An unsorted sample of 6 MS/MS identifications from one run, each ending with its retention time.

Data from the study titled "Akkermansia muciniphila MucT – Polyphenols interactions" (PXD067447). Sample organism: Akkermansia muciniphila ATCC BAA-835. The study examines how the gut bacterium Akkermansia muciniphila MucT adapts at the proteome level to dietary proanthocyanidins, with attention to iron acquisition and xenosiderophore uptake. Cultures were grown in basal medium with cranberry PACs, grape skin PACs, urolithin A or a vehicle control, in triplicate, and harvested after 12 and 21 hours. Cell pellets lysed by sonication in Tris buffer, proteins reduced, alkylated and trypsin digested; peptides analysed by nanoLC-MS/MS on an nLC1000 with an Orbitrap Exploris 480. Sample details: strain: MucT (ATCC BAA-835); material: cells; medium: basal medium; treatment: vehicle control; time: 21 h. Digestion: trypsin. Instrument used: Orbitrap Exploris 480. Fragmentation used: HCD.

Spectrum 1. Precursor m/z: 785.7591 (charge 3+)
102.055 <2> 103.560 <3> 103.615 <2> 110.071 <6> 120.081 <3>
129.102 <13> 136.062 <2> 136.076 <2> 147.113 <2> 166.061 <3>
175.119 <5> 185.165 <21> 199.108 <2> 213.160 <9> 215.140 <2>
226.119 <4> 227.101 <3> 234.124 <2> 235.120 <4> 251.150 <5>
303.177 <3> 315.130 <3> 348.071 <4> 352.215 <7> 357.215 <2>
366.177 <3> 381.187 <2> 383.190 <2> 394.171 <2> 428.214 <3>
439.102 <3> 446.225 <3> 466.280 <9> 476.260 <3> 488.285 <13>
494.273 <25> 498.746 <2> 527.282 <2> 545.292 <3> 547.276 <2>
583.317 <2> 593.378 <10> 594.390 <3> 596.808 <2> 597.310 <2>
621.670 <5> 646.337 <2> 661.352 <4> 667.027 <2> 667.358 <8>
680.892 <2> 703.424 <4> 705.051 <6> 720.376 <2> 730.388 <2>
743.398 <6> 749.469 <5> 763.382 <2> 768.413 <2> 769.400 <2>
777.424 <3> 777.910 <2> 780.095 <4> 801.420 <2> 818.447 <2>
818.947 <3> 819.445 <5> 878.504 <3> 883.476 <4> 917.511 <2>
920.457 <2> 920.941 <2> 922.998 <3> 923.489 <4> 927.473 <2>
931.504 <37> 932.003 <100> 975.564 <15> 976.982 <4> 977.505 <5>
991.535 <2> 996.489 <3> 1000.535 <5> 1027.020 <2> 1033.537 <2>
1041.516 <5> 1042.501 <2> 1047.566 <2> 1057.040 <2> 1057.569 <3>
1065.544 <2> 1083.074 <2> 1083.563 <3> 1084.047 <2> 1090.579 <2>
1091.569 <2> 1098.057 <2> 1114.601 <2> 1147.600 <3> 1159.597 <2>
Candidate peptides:
1) KDIHPQYNPVVFVDITTGRR	0.99
Explained peaks:
  110.071 Imm-H
  120.081 Imm-F
  136.076 Imm-Y
  175.119 y1
  226.119 b2-H2O
  227.101 b2-NH3
  352.215 y6²⁺
  357.215 b3
  366.177 DIH internal
  466.280 a4
  476.260 b4-H2O
  494.273 b4
  498.746 b8²⁺
  547.276 b9²⁺
  596.808 b10²⁺
  597.310 b10²⁺ 13C
  646.337 b11²⁺
  703.424 y6
  769.400 b13²⁺
  780.095 prec-NH3³⁺
  801.420 y7-NH3
  818.447 y7
  818.947 y14²⁺
  883.476 b15²⁺
  917.511 y8
  922.998 y16-NH3²⁺
  931.504 y16²⁺
  991.535 y17-NH3²⁺
  996.489 b8
  1047.566 y9-NH3
tR = 29.6 min

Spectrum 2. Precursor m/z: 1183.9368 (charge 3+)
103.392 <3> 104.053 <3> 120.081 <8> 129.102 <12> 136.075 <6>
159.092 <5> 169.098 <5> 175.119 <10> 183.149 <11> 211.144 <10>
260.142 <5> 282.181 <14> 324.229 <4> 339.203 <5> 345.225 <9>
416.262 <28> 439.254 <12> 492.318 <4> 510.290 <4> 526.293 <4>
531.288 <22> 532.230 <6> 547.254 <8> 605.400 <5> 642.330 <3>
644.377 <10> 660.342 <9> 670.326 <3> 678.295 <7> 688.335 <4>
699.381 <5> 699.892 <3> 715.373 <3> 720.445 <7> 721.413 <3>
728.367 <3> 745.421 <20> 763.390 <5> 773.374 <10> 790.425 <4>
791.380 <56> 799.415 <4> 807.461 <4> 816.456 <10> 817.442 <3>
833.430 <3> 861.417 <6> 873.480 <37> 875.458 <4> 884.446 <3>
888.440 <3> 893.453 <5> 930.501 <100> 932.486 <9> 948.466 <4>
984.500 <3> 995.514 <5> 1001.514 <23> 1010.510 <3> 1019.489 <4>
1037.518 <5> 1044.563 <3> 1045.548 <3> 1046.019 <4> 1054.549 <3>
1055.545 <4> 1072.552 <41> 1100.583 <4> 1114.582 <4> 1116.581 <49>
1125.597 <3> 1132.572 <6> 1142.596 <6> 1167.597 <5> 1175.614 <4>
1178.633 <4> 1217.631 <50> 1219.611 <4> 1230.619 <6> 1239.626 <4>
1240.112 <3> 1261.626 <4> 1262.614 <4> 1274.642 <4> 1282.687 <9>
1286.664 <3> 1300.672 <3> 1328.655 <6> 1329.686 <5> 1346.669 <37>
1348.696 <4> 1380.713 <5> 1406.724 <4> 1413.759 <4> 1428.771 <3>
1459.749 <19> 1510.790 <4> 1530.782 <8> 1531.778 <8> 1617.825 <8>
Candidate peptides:
1) MKTADMLPIAPILDSMGFSALETWGGATIDAGLR	0.99
Explained peaks:
  104.053 Imm-M
  120.081 Imm-F
  159.092 Imm-W
  169.098 AP internal
  175.119 y1
  183.149 LP-CO internal
  211.144 LP internal
  260.142 b2
  282.181 PIA internal
  324.229 LPI internal
  345.225 y3
  416.262 y4
  439.254 PILD internal
  492.318 PIAPI internal
  531.288 y5
  547.254 b5
  605.400 PIAPIL internal
  644.377 y6
  678.295 b6
  745.421 y7
  763.390 a7
  773.374 b7-H2O
  790.425 b15-H2O²⁺
  791.380 b7
  799.415 b15²⁺
  816.456 y8
  873.480 y9
  884.446 b17-H2O²⁺
  888.440 b8
  893.453 b17²⁺
  930.501 y10
  984.500 b9-NH3
  1001.514 b9
  1010.510 b19²⁺
  1037.518 b20-NH3²⁺
  1044.563 a10
  1046.019 b20²⁺
  1054.549 b10-H2O
  1055.545 b10-H2O 13C
  1072.552 b10
  1116.581 y11
  1217.631 y12
  1230.619 y24-H2O²⁺
  1239.626 y24²⁺
  1282.687 b12
  1328.655 y13-H2O
  1346.669 y13
  1459.749 y14
  1510.790 b14
  1530.782 y15
  1531.778 y15 13C
  1617.825 y16
tR = 56.5 min

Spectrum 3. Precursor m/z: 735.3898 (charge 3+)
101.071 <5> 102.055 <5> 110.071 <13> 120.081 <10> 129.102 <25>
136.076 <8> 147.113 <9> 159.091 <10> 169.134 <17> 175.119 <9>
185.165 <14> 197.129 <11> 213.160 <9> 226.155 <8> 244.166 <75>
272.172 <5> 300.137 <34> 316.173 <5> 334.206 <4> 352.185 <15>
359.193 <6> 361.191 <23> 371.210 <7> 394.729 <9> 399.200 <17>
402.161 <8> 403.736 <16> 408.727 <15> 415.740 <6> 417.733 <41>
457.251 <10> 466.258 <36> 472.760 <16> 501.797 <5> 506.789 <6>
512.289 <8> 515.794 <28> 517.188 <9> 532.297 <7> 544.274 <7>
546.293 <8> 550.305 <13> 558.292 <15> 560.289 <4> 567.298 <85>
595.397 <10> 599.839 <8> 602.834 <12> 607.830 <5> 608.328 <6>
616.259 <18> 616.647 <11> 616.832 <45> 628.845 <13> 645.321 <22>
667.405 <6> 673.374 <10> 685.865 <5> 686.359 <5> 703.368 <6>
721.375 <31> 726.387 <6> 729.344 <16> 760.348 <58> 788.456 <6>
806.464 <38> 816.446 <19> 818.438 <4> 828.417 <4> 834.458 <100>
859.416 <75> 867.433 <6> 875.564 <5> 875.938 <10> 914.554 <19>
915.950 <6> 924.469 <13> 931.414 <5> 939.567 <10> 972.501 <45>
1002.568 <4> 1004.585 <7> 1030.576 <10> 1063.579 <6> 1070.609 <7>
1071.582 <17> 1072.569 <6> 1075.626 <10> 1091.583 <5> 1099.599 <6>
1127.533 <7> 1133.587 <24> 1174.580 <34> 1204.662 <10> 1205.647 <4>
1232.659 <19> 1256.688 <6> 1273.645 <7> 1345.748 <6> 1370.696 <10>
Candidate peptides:
1) EAHRLNIPVCVLVDTNADPK	0.99
Explained peaks:
  102.055 a1
  110.071 Imm-H
  129.102 y1-H2O
  147.113 y1
  169.134 PV-CO internal
  197.129 PV internal
  226.155 y2-H2O
  244.166 y2
  300.137 PVC internal
  352.185 b6-H2O²⁺
  359.193 y3
  361.191 b6²⁺
  402.161 DTNA internal
  408.727 b7-H2O²⁺
  417.733 b7²⁺
  457.251 b8-H2O²⁺
  466.258 b8²⁺
  506.789 b9-H2O²⁺
  512.289 PVCVL internal
  515.794 b9²⁺
  544.274 y5
  558.292 b10-H2O²⁺
  567.298 b10²⁺
  607.830 b11-H2O²⁺
  608.328 b11-H2O²⁺ 13C
  616.832 b11²⁺
  645.321 y6
  673.374 b12²⁺
  703.368 b6-H2O
  721.375 b6
  760.348 y7
  806.464 a7
  816.446 b7-H2O
  834.458 b7
  859.416 y8
  972.501 y9
  1030.576 b9
  1133.587 b10
  1174.580 y11
  1204.662 a11
  1232.659 b11
  1273.645 y12
  1345.748 b12
  1370.696 y13
Probable co-eluting peptide: VIWMSEKPLLPR, charge 2, m/z 734.92; its peaks: y1 175.119, b2 213.160, y2 272.172, y5 595.397, y8 939.567, y9 1070.609, y10 1256.688
tR = 31.0 min

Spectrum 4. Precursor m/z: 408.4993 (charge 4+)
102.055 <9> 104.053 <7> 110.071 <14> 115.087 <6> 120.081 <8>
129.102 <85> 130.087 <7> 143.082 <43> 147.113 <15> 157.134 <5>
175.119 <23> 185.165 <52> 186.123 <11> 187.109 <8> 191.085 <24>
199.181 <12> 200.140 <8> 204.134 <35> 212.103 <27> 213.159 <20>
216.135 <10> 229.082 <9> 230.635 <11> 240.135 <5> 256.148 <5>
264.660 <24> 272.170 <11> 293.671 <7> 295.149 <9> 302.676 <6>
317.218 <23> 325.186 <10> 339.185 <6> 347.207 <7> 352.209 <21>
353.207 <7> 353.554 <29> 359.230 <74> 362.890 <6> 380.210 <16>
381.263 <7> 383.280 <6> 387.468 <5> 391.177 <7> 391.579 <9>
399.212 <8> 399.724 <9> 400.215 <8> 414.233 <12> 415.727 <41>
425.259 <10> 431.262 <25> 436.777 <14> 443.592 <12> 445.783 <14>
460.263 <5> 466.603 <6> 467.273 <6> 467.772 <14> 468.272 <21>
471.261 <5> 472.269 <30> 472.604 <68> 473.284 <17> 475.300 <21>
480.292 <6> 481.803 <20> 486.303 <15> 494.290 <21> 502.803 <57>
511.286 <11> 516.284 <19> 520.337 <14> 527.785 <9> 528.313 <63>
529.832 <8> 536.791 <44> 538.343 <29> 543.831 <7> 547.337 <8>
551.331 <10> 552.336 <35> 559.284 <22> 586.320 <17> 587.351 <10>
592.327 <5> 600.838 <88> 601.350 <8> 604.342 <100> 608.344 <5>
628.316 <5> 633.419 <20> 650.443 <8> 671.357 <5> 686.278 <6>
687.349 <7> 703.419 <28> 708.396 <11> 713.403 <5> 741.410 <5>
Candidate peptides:
1) IIRHLKENVPNIGK	0.99
Explained peaks:
  102.055 Imm-E
  110.071 Imm-H
  129.102 y1-H2O
  130.087 y1-NH3
  147.113 y1
  186.123 y2-H2O
  187.109 y2-NH3
  199.181 a2
  204.134 y2
  216.135 y4²⁺
  256.148 y5-NH3²⁺
  264.660 y5²⁺
  317.218 y3
  325.186 PNI internal
  381.263 b6²⁺
  383.280 b3
  414.233 y4-NH3
  431.262 y4
  436.777 b7-H2O²⁺
  445.783 b7²⁺
  494.290 b8-NH3²⁺
  502.803 b8²⁺
  511.286 y5-NH3
  520.337 b4
  528.313 y5
  552.336 b9²⁺
  633.419 b5
tR = 13.3 min

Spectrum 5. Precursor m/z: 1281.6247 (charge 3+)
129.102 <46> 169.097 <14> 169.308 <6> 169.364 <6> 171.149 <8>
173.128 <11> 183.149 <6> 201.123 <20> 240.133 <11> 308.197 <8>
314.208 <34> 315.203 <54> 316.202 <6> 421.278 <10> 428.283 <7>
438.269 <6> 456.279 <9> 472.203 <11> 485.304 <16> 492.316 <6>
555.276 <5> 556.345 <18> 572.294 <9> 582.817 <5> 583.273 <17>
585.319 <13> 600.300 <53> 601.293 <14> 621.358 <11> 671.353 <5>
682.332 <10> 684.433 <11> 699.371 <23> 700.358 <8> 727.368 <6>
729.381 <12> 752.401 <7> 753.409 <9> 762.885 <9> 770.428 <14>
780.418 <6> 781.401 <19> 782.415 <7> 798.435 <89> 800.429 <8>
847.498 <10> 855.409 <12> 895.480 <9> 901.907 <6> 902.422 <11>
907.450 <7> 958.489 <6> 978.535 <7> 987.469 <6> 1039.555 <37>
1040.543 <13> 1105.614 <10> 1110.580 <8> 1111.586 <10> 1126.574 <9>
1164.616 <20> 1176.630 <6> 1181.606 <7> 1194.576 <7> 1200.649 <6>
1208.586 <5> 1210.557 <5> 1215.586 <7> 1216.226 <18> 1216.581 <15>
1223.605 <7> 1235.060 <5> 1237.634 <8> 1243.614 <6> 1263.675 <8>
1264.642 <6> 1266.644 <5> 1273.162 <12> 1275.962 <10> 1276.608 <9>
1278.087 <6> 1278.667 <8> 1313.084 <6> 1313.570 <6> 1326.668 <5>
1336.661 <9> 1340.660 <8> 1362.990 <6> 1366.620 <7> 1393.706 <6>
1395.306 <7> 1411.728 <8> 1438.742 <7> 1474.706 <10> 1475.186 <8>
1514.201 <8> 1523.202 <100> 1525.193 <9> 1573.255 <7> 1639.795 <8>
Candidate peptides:
1) VVKEENVPPILAEMCMSGLYDSTGDWMYKAGLPAK	0.99
Explained peaks:
  129.102 y1-H2O
  169.097 PA internal
  171.149 a2
  201.123 y2-NH3
  308.197 PPI internal
  315.203 y3
  421.278 PPIL internal
  428.283 y4
  438.269 b4-H2O
  456.279 b4
  472.203 EENV internal
  485.304 y5
  492.316 PPILA internal
  556.345 y6
  582.817 y10²⁺
  585.319 b5
  621.358 PPILAE internal
  682.332 b6-NH3
  684.433 y7
  699.371 b6
  762.885 y14²⁺
  780.418 b7-H2O
  781.401 b7-NH3
  798.435 b7
  847.498 y8
  895.480 b8
  901.907 y16²⁺
  978.535 y9
  1105.614 b10
  1164.616 y10
  1194.576 b22-H2O²⁺
  1275.962 prec-NH3³⁺
  1313.084 y24²⁺
  1336.661 y12
  1474.706 y27²⁺
  1514.201 y28-H2O²⁺
  1523.202 y28²⁺
  1639.795 y15
tR = 52.9 min

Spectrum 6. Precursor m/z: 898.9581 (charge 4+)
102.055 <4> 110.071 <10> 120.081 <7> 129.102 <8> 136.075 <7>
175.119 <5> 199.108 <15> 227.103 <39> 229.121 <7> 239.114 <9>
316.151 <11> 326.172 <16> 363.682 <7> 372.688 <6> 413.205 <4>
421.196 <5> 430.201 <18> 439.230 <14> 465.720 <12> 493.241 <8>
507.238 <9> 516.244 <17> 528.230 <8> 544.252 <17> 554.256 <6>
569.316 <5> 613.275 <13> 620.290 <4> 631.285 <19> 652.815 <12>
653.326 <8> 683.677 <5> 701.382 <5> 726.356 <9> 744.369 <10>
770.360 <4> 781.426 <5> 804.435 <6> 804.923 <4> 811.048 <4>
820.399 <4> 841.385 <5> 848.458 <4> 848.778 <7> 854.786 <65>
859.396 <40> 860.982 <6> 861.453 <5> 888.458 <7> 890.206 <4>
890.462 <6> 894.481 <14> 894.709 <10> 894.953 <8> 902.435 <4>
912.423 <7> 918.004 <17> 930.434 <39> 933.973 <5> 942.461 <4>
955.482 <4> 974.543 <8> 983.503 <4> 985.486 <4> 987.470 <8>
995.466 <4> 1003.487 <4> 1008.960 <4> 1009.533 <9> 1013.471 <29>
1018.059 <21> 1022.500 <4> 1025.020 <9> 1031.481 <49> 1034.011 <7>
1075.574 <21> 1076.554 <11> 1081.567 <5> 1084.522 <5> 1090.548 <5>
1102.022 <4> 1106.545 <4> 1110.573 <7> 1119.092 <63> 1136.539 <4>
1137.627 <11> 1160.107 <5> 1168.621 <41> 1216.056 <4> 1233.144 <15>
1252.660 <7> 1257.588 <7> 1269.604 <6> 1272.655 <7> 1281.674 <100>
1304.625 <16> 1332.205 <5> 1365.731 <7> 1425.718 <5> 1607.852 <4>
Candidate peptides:
1) HTSFASLDATPEVSDSINIEILDKDLKVDTYR	0.99
Explained peaks:
  102.055 Imm-E
  110.071 Imm-H
  120.081 Imm-F
  136.075 Imm-Y
  175.119 y1
  199.108 TP internal
  227.103 PE internal
  229.121 LD internal
  239.114 b2
  316.151 SLD internal
  326.172 PEV internal
  363.682 b7-H2O²⁺
  372.688 b7²⁺
  413.205 PEVS internal
  421.196 b8-H2O²⁺
  430.201 b8²⁺
  439.230 y3
  465.720 b9²⁺
  507.238 b10-H2O²⁺
  516.244 b10²⁺
  528.230 PEVSD internal
  544.252 b5
  554.256 y4
  569.316 y9²⁺
  613.275 b6-H2O
  620.290 b12-H2O²⁺
  631.285 b6
  653.326 y5
  726.356 b7-H2O
  744.369 b7
  781.426 y6
  804.435 y13²⁺
  841.385 b8-H2O
  854.786 y22³⁺
  859.396 b8
  860.982 y14²⁺
  888.458 y23³⁺
  894.709 prec-NH3⁴⁺
  894.953 prec-NH3⁴⁺ 13C
  902.435 a9
  912.423 b9-H2O
  918.004 y15²⁺
  930.434 b9
  974.543 y16²⁺
  1003.487 a10
  1009.533 y8
  1013.471 b10-H2O
  1018.059 y17²⁺
  1031.481 b10
  1075.574 y18²⁺
  1110.573 y19-NH3²⁺
  1119.092 y19²⁺
  1137.627 y9
  1160.107 y20-NH3²⁺
  1168.621 y20²⁺
  1233.144 y21²⁺
  1252.660 y10
  1257.588 b12
  1272.655 y22-H2O²⁺
  1281.674 y22²⁺
  1332.205 y23²⁺
  1365.731 y11
  1607.852 y13
tR = 38.2 min